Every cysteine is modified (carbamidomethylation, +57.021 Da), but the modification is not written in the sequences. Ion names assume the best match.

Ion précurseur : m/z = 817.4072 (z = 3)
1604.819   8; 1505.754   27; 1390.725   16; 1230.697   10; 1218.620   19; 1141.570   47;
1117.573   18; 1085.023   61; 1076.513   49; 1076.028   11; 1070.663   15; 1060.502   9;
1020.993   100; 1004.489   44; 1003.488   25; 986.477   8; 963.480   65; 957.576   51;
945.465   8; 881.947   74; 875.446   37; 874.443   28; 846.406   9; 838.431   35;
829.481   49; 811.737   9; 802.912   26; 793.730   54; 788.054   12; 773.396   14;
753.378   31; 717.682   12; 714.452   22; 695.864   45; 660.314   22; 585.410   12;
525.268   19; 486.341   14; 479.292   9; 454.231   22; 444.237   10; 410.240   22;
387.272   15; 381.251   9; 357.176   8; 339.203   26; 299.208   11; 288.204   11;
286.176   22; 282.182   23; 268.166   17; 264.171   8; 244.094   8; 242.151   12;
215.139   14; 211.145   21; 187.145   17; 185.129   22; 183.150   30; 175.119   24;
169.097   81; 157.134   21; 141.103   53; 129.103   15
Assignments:
175.119	y1 +R
288.204	y2 +L
387.272	y3 +V
486.341	y4 +V
585.410	y5 +V
714.452	y6 +E
829.481	y7 +D
957.576	y8 +K
479.292	y8^2+
1070.663	y9 +I
1230.697	y10 +C
1390.725	y11 +C
695.864	y11^2+
1505.754	y12 +D
753.378	y12^2+
1604.819	y13 +V
802.912	y13^2+
838.431	y14^2+ +A
881.947	y15^2+ +S
963.480	y16^2+ +Y
1020.993	y17^2+ +D
1085.023	y18^2+ +Q
1141.570	y19^2+ +L
793.730	y20^3+ +P
169.097	b2 +AP
282.182	b3 +L
410.240	b4 +Q
525.268	b5 +D
846.406	b8 +YSA
945.465	b9 +V
1060.502	b10 +D
1076.513	y18-17^2+
264.171	b3-18
141.103	a2
811.737	precursor-17^3+
183.150	internal PL-28
211.145	internal PL
242.151	internal LQ
244.094	internal QD
339.203	internal PLQ
357.176	internal LQD
454.231	internal PLQD
Rank 1: APLQDYSAVDCCIKDEVVVLR
How sure: confident, 99%
Modified residues: only the fixed ones
Precursor error: +0.7 ppm
Intensity explained: 75%
Cleavages seen: 20 of 20
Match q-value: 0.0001
From protein: Uncharacterized protein LOC767682 (sb:cb283, Q08CQ0)
Order not fixed by the main ion series: none

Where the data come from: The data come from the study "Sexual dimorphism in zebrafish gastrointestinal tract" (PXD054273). organism=Danio rerio. Conditions of this sample: material: gastrointestinal tract. Digestion was done with trypsin. Instrument: Q Exactive HF, HCD.